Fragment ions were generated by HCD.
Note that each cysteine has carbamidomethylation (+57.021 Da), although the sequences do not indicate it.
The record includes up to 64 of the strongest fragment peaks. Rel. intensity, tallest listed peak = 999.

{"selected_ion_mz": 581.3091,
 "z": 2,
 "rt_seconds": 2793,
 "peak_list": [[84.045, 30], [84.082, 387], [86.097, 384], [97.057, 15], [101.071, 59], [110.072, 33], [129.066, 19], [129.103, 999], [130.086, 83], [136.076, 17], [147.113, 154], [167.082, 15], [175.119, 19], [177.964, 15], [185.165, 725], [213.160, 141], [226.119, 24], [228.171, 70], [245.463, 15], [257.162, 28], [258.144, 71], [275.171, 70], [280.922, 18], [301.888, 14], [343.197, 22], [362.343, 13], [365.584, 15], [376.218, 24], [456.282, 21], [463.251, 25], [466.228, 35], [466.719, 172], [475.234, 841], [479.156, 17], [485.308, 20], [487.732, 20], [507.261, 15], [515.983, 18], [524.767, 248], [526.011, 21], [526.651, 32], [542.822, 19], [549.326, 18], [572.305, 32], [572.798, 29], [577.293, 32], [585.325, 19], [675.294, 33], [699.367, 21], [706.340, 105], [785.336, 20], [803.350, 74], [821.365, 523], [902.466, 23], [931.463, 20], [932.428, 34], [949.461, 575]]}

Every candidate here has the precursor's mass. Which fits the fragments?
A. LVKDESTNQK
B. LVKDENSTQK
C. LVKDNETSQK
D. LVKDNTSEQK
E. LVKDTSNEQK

Choice B (LVKDENSTQK).

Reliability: 0.99
Identified fragments: y1+ 147.113, y2+ 275.171, y3+ 376.218, y4+ 463.251, y5+ 577.293, y6+ 706.340, y7+ 821.365, y8+ 949.461, y8++ 475.234, y9++ 524.767, b2+ 213.160, b4+ 456.282, b5+ 585.325, b6+ 699.367, y1-H2O+ 129.103, y1-NH3+ 130.086, y2-H2O+ 257.162, y2-NH3+ 258.144, y7-H2O+ 803.350, y8-NH3+ 932.428, y8-H2O++ 466.228, y8-NH3++ 466.719, a2+ 185.165, precursor-H2O++ 572.305, precursor-NH3++ 572.798, VK internal 228.171, VKD internal 343.197, Imm-E-H2O 84.045, Imm-K-NH3 84.082, Imm-L/I 86.097, Imm-Q 101.071